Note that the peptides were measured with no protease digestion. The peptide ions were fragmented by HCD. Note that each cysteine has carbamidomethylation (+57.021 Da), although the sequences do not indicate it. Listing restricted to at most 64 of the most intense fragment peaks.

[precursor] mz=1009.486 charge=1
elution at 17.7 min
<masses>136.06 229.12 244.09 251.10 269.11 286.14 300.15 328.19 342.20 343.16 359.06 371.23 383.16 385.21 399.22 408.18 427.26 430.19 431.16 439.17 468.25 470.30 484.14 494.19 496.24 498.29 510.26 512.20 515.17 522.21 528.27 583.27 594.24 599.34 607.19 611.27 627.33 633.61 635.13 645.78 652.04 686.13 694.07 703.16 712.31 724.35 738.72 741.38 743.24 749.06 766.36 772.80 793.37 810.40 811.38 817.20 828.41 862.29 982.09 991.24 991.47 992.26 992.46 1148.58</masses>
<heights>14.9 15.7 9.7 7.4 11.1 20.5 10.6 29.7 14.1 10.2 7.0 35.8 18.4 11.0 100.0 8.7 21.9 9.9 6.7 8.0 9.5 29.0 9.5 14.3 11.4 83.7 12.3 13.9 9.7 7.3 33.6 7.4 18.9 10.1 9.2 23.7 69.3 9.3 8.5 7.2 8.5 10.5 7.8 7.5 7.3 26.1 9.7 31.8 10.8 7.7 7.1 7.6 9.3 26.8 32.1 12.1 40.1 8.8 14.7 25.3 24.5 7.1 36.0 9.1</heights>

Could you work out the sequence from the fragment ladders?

The neutral mass is 1008.479 Da for the 1+ precursor at m/z 1009.486.

y series, reading in from the C-terminus, initial value water plus a proton (19.018):
y2 269.11: +250.09 = possibly S + Y
y3 383.16: +114.05 = N
y4 512.20: +129.04 = E
y5 611.27: +99.07 = V
y6 724.35: +113.08 = L/I
The whole peptide (MH+) lies 285.14 above the last y ion, matching possibly E + R, or V + W

Series: b; read from: N-terminus; start: a proton (1.007):
b? 286.14: +285.13 = possibly E + R, or V + W
b? 399.22: +113.08 = L/I
b? 498.29: +99.07 = V
b? 627.33: +129.04 = E
b? 741.38: +114.05 = N
b? 828.41: +87.03 = S
Step from the final b ion to the whole peptide (MH+ - H2O): 163.07 = Y

Result: [285.13 Da]LVENSY, incomplete where a mass is shown. I and L are not distinguished.

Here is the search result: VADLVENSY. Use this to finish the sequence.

285.13 Da is VAD, whose residues add up to 285.132.
Whole peptide: calculated 1008.476 Da, measured 1008.479.

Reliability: 99%
Explained peaks: 229.12 = int. DL, 244.09 = int. EN, 251.10 = y2-H2O, 269.11 = y2, 286.14 = b3, 300.15 = int. ADL, 328.19 = int. DLV, 342.20 = int. LVE, 343.16 = int. VEN, 371.23 = a4, 383.16 = y3, 399.22 = b4, 430.19 = int. VENS, 470.30 = a5, 494.19 = y4-H2O, 498.29 = b5, 512.20 = y4, 594.24 = y5-NH3, 599.34 = a6, 611.27 = y5, 627.33 = b6, 724.35 = y6, 741.38 = b7, 810.40 = b8-H2O, 811.38 = b8-NH3, 828.41 = b8, 991.47 = parent-H2O, 992.46 = parent-NH3